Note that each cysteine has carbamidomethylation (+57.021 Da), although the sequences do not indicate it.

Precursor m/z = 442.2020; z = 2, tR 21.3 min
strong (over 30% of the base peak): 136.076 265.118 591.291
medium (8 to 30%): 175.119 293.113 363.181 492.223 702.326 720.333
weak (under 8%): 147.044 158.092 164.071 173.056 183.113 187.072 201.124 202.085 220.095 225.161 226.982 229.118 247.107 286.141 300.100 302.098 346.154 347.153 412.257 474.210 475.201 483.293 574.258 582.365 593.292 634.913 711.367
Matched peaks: 175.12 (y1 +R), 363.18 (y3 +GM), 492.22 (y4 +E), 591.29 (y5 +V), 720.33 (y6 +E), 293.11 (b2 +YE), 158.09 (y1-NH3), 346.15 (y3-NH3), 474.21 (y4-H2O), 475.20 (y4-NH3), 702.33 (y6-H2O), 265.12 (a2), 187.07 (int EG), 201.12 (int EV-CO), 229.12 (int EV), 286.14 (int VEG), 136.08 (imm Y)
Putative IDs: {"YEVEGMR": 0.99}
Modified residues: none | Formula: C37H58N10O13S | Monoisotopic mass: 882.3906 Da | Matched intensity: 88% | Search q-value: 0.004 | From protein: Pyruvate decarboxylase isozyme 1 (PDC1, P06169) | Location: 38-44 | Protein's organism: Saccharomyces cerevisiae | Neutral mass: 882.389 Da | Termini: one end was not made by the enzyme | Order not shown by the fragments: G5-M6

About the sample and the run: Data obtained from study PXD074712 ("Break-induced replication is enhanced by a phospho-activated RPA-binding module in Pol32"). Species listed for the study: Escherichia coli and Saccharomyces cerevisiae. Sample details: material: recombinant Trx-Pol32 RBM (aa 248-264) fusion protein expressed in E. coli; treatment: in vitro kinase reaction with TAP-tagged Rim11. Enzymatic digestion was performed using trypsin. Measured on Orbitrap Exploris 480 (HCD).